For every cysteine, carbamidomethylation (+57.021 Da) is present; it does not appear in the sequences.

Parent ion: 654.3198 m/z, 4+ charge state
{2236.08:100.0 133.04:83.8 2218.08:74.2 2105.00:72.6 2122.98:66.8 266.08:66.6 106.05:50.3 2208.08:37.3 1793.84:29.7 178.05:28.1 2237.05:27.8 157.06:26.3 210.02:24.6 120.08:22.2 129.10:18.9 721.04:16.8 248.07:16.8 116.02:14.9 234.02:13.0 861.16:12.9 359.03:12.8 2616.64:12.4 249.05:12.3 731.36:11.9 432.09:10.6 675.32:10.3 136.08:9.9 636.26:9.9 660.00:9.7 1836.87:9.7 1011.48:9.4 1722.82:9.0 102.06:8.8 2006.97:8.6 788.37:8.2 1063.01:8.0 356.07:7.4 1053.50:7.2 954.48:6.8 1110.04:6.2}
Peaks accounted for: 106.05 is y1 +S | 266.08 is y2 +C | 788.37 is b13++ | 1722.82 is b14 +F | 1793.84 is b15 +A | 1011.48 is b17++ +VE | 2122.98 is b18 +T | 2236.08 is b19 +L | 248.07 is y2-H2O | 2105.00 is b18-H2O | 1053.50 is b18-NH3++ | 2218.08 is b19-H2O | 1110.04 is b19-NH3++ | 102.06 is imm E | 120.08 is imm F | 133.04 is imm C(cam)
Best match: ASNCFAIRHFENKFAVETLICS (fairly high, 90%)
Error: +1.3 ppm | Share of listed intensity explained: 64% | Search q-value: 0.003 | From protein: Integral membrane protein 2B (ITM2B, Q9Y287) | Location: 245-266 | Taxon: Homo sapiens | Measured neutral mass: 2613.250 Da

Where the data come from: Organism(s): Homo sapiens. The sample: material: blood plasma; extract: acetonitrile precipitation and HLB solid-phase extraction (peptides). Protease: none. The data come from Q Exactive.